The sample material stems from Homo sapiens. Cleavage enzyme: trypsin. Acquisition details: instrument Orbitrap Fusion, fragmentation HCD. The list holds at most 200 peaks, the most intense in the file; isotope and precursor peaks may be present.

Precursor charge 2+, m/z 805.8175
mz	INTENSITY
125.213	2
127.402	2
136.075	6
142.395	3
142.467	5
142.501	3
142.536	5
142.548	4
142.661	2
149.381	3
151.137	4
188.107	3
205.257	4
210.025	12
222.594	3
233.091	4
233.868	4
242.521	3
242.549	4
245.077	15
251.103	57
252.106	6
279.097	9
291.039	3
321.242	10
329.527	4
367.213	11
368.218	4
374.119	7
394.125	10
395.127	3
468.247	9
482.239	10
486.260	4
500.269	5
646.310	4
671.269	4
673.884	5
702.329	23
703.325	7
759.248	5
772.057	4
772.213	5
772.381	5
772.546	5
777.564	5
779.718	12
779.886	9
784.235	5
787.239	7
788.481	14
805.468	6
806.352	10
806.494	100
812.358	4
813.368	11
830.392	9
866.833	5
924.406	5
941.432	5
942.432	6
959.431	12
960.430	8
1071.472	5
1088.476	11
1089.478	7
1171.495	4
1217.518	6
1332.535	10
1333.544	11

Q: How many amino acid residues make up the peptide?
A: Its length is 13 residues.

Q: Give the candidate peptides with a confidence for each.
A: {"DYDEEEQGYDSEK[+4.0251]": "99%"}

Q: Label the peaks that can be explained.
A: imm. Y 136.08, y1 151.14, int(DE) 245.08, a2 251.10, a2 iso1 252.11, b2 279.10, y3 367.21, y3 iso1 368.22, int(DEE) 374.12, b3 394.13, b3 iso1 395.13, y4 482.24, y6 702.33, y7-H2O 812.36, y7-NH3 813.37, y7 830.39, y8-H2O 941.43, y8-H2O iso1 942.43, y8 959.43, y8 iso1 960.43, y9 1088.48, y9 iso1 1089.48, y10 1217.52, y11 1332.54, y11 iso1 1333.54

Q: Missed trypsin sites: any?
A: The peptide contains none.

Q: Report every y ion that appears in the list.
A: y1, y3, y4, y6, y7, y8, y9, y10 and y11.

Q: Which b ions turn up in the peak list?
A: b2 and b3.

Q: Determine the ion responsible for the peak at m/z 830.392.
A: The peak at m/z 830.392 belongs to y7, i.e. the last 7 residues (QGYDSEK), charge 1+.